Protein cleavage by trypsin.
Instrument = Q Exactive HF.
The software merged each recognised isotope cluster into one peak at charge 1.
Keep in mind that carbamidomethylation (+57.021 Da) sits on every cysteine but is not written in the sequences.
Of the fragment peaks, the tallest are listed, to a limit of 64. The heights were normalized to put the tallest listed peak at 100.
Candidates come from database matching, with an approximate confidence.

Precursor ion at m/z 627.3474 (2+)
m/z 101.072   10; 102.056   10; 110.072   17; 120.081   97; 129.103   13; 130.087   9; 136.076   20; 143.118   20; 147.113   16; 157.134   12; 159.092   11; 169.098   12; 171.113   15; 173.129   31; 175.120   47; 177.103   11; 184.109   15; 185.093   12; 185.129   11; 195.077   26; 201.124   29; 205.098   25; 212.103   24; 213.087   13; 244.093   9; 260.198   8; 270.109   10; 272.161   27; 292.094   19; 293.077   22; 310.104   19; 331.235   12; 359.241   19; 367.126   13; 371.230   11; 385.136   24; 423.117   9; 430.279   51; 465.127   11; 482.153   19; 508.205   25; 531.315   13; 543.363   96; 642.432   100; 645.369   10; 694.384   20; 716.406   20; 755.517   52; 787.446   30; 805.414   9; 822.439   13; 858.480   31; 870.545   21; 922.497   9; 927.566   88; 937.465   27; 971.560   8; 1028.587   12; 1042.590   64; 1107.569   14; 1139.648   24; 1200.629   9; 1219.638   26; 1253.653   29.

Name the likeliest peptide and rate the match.
NPDGDIVLAALR
Reliability: high, 99%

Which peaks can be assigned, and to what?
internal LA-28 157.13 | y(1) 175.12 | a(2) 184.11 | internal PD-28 185.09 | internal LA 185.13 | b(2)-17 195.08 | b(2) 212.10 | internal PD 213.09 | internal PDG 270.11 | b(3)-17 310.10 | y(3) 359.24 | b(4)-17 367.13 | internal PDGD 385.14 | y(4) 430.28 | b(5)-17 482.15 | y(5) 543.36 | y(6) 642.43 | y(7) 755.52 | y(8) 870.55 | y(9) 927.57 | y(10) 1042.59 | y(11) 1139.65

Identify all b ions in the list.
b2.